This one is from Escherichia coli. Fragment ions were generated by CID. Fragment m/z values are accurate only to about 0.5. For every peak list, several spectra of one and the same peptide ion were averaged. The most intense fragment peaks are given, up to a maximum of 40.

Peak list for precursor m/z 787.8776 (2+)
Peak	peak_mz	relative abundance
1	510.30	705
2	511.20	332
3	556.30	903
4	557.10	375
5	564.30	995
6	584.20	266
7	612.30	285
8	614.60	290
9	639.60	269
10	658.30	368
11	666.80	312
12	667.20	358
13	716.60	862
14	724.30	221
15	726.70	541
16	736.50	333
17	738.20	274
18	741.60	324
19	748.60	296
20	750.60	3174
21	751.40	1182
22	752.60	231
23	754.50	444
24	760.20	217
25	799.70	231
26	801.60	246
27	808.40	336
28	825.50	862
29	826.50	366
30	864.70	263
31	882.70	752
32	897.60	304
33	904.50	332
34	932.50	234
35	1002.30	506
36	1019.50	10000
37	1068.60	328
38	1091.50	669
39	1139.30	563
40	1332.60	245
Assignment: ELLEAPTAGEGATC[Carbamidomethyl]R 99%
Matched intensity: 67%; Cleavages seen: 6 of 14; Protein match: Quinolinate synthase (nadA, P11458); Protein positions: 278-292; Species: Escherichia coli
Ion assignments:
- 1019.50: y10+
- 750.60: y7+
- 751.40: y7+ isotope
- 564.30: y5+
- 556.30: b5+
- 825.50: b8+
- 510.30: y10++
- 754.50: b7+
- 826.50: b8+ isotope
- 736.50: b7-H2O+
- 904.50: y9-H2O+
- 1068.60: b11+
- 1332.60: y13+